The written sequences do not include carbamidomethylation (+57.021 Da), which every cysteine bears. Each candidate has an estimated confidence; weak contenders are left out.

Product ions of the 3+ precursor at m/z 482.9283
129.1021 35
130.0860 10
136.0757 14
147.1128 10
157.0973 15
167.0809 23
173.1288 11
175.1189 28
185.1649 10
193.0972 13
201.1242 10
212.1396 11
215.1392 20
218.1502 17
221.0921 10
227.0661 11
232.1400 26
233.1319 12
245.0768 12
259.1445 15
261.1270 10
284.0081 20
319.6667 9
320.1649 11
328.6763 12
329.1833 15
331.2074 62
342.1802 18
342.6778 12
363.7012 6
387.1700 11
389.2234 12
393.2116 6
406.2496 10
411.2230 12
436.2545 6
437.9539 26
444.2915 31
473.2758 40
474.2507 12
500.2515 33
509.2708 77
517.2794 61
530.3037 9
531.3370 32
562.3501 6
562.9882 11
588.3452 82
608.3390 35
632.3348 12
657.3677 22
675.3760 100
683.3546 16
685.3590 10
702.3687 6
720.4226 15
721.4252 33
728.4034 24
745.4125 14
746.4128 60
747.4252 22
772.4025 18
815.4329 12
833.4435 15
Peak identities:
  675.3760 y7
  588.3452 y6
  331.2074 y3
  517.2794 b4
  746.4128 y8
  129.1021 int. VG-CO
  500.2515 b4-NH3
  444.2915 y4
  175.1189 y1
  232.1400 y2
  728.4034 y8-H2O
  657.3677 y7-H2O
  342.1802 b6-H2O++
  772.4025 b7
  683.3546 b6-H2O
  329.1833 y7-H2O++
  833.4435 y9
  157.0973 int. VG
  259.1445 b4++
  815.4329 y9-H2O
  389.2234 b3
  233.1319 int. M[+15.9949]I-CO
  212.1396 b2-CH4SO
  173.1288 int. SL-CO
  261.1270 int. M[+15.9949]I
  201.1242 int. SL
Suggested sequence: KM[+15.9949]IQPSASGSLVGR [confident, 99%]
PTMs: oxidation on M2; Formula: C60H107N19O20S; Calculated monoisotopic mass: 1445.7660 Da; Error: -2.1 ppm; Bond coverage: 10 of 13; From protein: Geminin (GMNN, O75496); Protein positions: 27-40; Species: Homo sapiens; Order not fixed by the main ion series: K1-I3, G9-S10

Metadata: Source organism: Homo sapiens. Dissociation method: HCD.